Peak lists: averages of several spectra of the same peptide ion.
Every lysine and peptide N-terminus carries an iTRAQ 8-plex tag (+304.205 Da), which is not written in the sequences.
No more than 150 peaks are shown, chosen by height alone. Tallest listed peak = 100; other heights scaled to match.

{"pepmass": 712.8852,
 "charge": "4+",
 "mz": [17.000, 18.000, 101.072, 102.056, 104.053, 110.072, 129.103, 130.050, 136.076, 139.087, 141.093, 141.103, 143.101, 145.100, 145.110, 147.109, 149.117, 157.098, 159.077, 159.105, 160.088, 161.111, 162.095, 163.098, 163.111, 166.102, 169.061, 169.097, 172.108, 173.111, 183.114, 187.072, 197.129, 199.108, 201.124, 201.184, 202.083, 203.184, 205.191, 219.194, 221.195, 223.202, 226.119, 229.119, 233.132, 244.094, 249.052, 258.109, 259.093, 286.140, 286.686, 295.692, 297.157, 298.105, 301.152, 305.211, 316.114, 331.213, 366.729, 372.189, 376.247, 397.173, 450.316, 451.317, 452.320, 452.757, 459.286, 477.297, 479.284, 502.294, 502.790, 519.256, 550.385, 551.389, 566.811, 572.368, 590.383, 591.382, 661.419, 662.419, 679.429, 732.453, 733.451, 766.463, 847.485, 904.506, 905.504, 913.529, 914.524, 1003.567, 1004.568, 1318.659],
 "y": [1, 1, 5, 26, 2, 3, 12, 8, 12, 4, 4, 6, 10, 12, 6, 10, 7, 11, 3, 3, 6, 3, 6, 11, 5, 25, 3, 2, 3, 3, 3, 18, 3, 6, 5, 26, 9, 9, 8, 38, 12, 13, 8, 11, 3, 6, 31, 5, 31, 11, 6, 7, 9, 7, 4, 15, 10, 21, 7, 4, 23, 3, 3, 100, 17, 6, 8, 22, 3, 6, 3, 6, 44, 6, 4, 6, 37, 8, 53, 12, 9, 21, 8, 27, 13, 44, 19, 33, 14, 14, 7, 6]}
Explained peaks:
102.056,immonium E
129.103,internal-GV-CO
157.098,internal-GV
159.077,internal-AS
187.072,internal-AN(deam)
201.124,internal-VE-CO
202.083,internal-SN
229.119,internal-VE
244.094,internal-AN(deam)G
258.109,internal-AAN(deam)
286.140,internal-GVE
298.105,internal-EGE-H2O
301.152,internal-SNV
305.211,whole tag
316.114,internal-EGE
331.213,y(3)-H2O++
372.189,internal-ASNV
376.247,b(1)
451.317,y(1)
452.320,y(1) 13C
459.286,b(2)-H2O
477.297,b(2)
550.385,y(2)
551.389,y(2) 13C
572.368,b(3)-H2O
590.383,b(3)
591.382,b(3) 13C
661.419,b(4)
662.419,b(4) 13C
679.429,y(3)
732.453,b(5)
733.451,b(5) 13C
766.463,y(4)
847.485,b(6)
904.506,b(7)
905.504,b(7) 13C
913.529,y(5)
914.524,y(5) 13C
1003.567,b(8)
1004.568,b(8) 13C
1318.659,b(11)
Candidates, best first: {"ATLAAN(deam)GVEGEVFASNVFSEVK": 0.99}
PTMs: deamidation on N6 | Intensity explained: 64% | Source protein: Ribosomal RNA small subunit methyltransferase C (rsmC, P39406) | Location: 238-259 | Species: Escherichia coli

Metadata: The sample analysed here came from Escherichia coli. The peptide ions were fragmented by HCD.